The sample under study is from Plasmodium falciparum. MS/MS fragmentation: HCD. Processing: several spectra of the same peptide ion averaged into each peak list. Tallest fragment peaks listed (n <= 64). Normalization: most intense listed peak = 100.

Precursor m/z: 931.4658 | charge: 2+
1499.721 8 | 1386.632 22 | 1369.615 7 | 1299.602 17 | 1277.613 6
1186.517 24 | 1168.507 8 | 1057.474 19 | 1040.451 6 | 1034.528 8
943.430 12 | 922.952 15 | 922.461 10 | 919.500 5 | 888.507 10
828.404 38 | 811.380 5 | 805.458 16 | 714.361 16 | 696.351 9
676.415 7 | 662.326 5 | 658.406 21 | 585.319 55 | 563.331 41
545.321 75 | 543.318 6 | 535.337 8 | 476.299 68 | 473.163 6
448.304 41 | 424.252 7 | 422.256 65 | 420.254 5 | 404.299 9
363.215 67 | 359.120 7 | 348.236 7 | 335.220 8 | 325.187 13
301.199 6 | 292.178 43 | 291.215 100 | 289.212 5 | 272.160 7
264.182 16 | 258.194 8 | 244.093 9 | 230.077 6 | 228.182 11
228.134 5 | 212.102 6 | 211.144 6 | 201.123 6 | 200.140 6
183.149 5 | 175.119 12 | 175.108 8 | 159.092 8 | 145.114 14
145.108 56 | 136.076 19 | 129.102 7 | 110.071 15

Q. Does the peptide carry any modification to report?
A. Yes, it carries an iTRAQ 4-plex tag on the N-terminus and an iTRAQ 4-plex tag on K13.

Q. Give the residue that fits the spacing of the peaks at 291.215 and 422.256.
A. Observed 131.041, residue mass 131.040, matched to methionine (M).

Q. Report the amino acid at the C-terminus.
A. Lysine, K.

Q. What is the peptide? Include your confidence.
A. (itraq4)-FALSIENDNEYMK(itraq4) (0.99)

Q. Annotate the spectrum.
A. y1 +K(itraq4) = 291.22; y2 +M = 422.26; y3 +Y = 585.32; y4 +E = 714.36; y5 +N = 828.40; y6 +D = 943.43; y7 +N = 1057.47; y8 +E = 1186.52; y9 +I = 1299.60; y10 +S = 1386.63; y11 +L = 1499.72; b1 +(itraq4)-F = 292.18; b2 +A = 363.22; b3 +L = 476.30; b4 +S = 563.33; b5 +I = 676.42; b6 +E = 805.46; b7 +N = 919.50; b8 +D = 1034.53; b10 +NE = 1277.61; y4-H2O = 696.35; y5-NH3 = 811.38; y7-NH3 = 1040.45; y8-H2O = 1168.51; y10-NH3 = 1369.62; b4-H2O = 545.32; b5-H2O = 658.41; a1 = 264.18; a2 = 335.22; a3 = 448.30; a4 = 535.34; parent-H2O^2 = 922.46; parent-NH3^2 = 922.95; int LS = 201.12; int ND = 230.08; int EN = 244.09; int ALS = 272.16; int END = 359.12; int ENDN = 473.16; imm Y = 136.08; intact tag = 145.11

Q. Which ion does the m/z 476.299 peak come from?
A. The peak at m/z 476.299 is the ion b3, which here means the first 3 residues (FAL), charge 1+.

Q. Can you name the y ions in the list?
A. y1, y2, y3, y4, y5, y6, y7, y8, y9, y10 and y11.

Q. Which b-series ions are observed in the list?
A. b1, b2, b3, b4, b5, b6, b7, b8 and b10.